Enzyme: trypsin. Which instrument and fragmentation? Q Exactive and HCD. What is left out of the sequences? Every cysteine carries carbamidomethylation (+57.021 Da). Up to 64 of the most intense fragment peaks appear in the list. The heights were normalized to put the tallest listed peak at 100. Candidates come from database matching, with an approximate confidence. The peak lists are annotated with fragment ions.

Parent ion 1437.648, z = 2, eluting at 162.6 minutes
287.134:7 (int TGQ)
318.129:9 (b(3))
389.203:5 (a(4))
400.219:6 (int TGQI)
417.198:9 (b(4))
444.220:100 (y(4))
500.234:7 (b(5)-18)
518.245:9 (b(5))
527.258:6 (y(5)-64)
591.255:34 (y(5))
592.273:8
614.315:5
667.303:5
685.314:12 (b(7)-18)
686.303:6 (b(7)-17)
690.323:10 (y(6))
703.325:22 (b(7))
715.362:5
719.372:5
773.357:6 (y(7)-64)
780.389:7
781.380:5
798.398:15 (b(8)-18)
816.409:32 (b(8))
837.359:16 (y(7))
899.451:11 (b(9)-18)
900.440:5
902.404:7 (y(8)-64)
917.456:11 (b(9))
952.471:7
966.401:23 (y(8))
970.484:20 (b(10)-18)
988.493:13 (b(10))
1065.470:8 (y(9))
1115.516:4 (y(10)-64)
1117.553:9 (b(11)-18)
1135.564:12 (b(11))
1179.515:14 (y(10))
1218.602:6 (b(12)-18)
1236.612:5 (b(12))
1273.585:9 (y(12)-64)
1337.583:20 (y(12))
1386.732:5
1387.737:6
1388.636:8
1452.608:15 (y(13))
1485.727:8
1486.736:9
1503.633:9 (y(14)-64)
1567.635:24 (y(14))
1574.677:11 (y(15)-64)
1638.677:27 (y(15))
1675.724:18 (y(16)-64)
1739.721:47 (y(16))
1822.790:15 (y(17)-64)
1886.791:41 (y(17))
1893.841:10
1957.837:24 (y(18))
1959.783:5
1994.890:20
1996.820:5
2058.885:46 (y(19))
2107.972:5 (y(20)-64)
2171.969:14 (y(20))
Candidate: TTDVTGQITAFTADDGTNVEM[+15.9949]VM[+15.9949]PGDR
Reliability: 0.99
Other contenders: none in contention
Theoretical neutral mass: 2873.2695 Da; Backbone bonds with an ion: 19 of 26; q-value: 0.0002; Measured neutral mass: 2873.281 Da; Residues whose order the peaks leave open: T1-D3, G6-Q7, G16-T17, P24-R27